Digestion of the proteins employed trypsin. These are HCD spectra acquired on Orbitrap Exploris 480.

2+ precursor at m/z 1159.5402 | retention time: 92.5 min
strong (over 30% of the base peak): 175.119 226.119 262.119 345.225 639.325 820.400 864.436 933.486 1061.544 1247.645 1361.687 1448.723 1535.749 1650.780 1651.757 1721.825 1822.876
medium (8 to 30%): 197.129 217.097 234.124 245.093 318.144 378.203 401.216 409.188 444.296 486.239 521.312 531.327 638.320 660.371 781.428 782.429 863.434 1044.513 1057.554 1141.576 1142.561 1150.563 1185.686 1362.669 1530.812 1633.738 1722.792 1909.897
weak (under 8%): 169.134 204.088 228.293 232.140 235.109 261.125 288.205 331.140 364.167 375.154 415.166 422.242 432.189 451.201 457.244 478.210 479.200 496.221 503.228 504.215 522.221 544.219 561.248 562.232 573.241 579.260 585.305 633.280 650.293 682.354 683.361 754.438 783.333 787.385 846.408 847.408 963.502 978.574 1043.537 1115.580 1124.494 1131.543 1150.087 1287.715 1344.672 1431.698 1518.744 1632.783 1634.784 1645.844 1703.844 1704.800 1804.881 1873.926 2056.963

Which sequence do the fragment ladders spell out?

The precursor's neutral mass is 2317.066 Da, given m/z 1159.5402 and charge 2+.

y ions read from the C-terminal end; the starting point is water plus a proton (19.018):
y1 175.119: +156.101 = R
y2 288.205: +113.086 = L/I
y3 345.225: +57.020 = G
y4 444.296: +99.071 = V
y5 531.327: +87.031 = S
y6 660.371: +129.044 = E
y7 820.400: +160.029 = C(+57.02)
y8 933.486: +113.086 = L/I
y9 1061.544: +128.058 = Q
y11 1247.645: +186.101 = a gap, perhaps S + V
y12 1361.687: +114.042 = N
y13 1448.723: +87.036 = S
y14 1535.749: +87.026 = S
y15 1650.780: +115.031 = D
y16 1721.825: +71.045 = A
y17 1822.876: +101.051 = T
y18 1909.897: +87.021 = S
y19 2056.963: +147.066 = F
Subtracting the last y ion from MH+: 261.11 = a gap, perhaps F + N

b ions: N-terminus first, starting mass one proton (1.007):
b2 262.119: +261.112 = a gap, perhaps F + N
b3 409.188: +147.069 = F
b4 496.221: +87.033 = S
b(n) 783.333: +287.112 = a gap, perhaps T + W

Sequence with mass gaps: [gap 261.112]FSTADSSN[gap 186.101]QLC[+57.0215]ESVGLR. Each L may be isoleucine.

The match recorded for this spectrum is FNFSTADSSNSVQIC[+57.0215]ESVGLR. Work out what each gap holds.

261.112 = FN (calculated 261.111)
186.101 = SV (calculated 186.100)
Peptide mass: 2317.064 Da (calculated).

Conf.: secure
Ion assignments:
* 175.119 = y(1)
* 217.097 = FS-H2O internal
* 234.124 = a(2)
* 235.109 = FS internal
* 245.093 = b(2)-NH3
* 262.119 = b(2)
* 288.205 = y(2)
* 345.225 = y(3)
* 375.154 = STAD internal
* 409.188 = b(3)
* 444.296 = y(4)
* 478.210 = b(4)-H2O
* 496.221 = b(4)
* 531.327 = y(5)
* 579.260 = b(5)-H2O
* 650.293 = b(6)-H2O
* 660.371 = y(6)
* 783.333 = b(7)
* 820.400 = y(7)
* 933.486 = y(8)
* 1043.537 = y(9)-H2O
* 1044.513 = y(9)-NH3
* 1061.544 = y(9)
* 1247.645 = y(11)
* 1344.672 = y(12)-NH3
* 1361.687 = y(12)
* 1431.698 = y(13)-NH3
* 1448.723 = y(13)
* 1535.749 = y(14)
* 1632.783 = y(15)-H2O
* 1650.780 = y(15)
* 1704.800 = y(16)-NH3
* 1721.825 = y(16)
* 1822.876 = y(17)
* 1909.897 = y(18)
* 2056.963 = y(19)